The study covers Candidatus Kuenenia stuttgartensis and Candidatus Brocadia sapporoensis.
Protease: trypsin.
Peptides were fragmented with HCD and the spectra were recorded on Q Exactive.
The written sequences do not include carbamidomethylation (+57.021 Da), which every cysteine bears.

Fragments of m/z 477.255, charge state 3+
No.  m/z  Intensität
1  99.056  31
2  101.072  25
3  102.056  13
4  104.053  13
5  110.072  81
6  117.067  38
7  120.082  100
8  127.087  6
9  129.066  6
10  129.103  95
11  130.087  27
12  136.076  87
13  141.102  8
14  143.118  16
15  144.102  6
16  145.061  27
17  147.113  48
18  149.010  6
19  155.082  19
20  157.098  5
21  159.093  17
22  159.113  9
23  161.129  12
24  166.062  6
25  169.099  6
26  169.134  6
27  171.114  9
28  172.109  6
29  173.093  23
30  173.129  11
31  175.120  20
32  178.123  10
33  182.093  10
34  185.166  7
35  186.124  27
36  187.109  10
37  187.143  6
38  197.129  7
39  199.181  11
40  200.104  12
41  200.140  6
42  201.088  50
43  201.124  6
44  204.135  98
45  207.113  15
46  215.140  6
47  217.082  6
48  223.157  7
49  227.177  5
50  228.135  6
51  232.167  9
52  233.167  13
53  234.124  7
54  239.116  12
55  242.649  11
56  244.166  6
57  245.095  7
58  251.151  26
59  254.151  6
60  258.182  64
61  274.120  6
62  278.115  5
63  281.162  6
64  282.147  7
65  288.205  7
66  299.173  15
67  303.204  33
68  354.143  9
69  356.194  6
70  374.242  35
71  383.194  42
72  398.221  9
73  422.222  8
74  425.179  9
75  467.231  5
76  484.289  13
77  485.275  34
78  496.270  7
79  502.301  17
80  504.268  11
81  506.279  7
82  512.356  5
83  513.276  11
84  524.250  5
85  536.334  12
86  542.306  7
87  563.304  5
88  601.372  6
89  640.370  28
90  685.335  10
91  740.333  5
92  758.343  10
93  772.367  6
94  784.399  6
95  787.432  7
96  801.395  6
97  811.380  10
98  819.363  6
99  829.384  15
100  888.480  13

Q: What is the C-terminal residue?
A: K = lysine.

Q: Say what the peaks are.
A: 147.113 y1; 204.135 y2; 303.204 y3; 374.242 y4; 502.301 y5; 601.372 y6; 787.432 y8; 888.480 y9; 513.276 y10(2+); 145.061 b2; 758.343 b7; 829.384 b8; 129.103 y1-18; 130.087 y1-17; 186.124 y2-18; 187.109 y2-17; 485.275 y5-17; 504.268 y10-18(2+); 274.120 b3-18; 740.333 b7-18; 811.380 b8-18; 117.067 a2; 801.395 a8; 228.135 internal-AVG; 299.173 internal-AVQ; 354.143 internal-HTD; 356.194 internal-QAVG; 398.221 internal-FLH; 425.179 internal-HTDA; 467.231 internal-LHTD; 101.072 imm. Q; 110.072 imm. H; 120.082 imm. F

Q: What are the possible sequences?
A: GSFLHTDAVQAVGK [high, 99%]

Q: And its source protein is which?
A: Cysteine desulfurase (nifS, Q1Q2D8, Kuenenia stuttgartiensis), residues 169 to 182.

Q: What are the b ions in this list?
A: b2, b7 and b8.